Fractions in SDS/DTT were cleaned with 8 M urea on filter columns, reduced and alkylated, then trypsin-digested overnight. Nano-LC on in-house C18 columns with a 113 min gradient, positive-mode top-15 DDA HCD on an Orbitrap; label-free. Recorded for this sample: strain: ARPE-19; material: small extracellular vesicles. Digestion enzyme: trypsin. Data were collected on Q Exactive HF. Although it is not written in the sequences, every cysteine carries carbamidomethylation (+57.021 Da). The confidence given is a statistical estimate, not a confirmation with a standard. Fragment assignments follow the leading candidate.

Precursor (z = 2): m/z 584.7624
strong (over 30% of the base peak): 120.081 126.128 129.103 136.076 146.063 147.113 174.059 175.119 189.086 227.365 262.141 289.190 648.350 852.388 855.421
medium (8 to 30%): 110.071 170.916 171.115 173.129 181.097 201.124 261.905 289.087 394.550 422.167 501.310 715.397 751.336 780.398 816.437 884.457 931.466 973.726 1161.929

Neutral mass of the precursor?
The calculation (m/z − 1.00728) × 2 returns 1167.510 Da.

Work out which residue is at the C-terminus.
The residue is arginine (R).

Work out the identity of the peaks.
146.063 = a1, 174.059 = b1, 175.119 = y1, 289.087 = b2, 501.310 = y4, 648.350 = y5, 715.397 = y6-CH4SO, 816.437 = y7-CH4SO, 931.466 = y8-CH4SO

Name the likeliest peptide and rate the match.
(ac)-MDTMM(ox)LNVR
Confidence: 98%

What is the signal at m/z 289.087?
The ion observed at m/z 289.087 is b2. It represents the first 2 residues (MD), charge 1+.

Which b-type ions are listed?
b1 and b2.

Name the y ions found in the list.
y1, y4 and y5.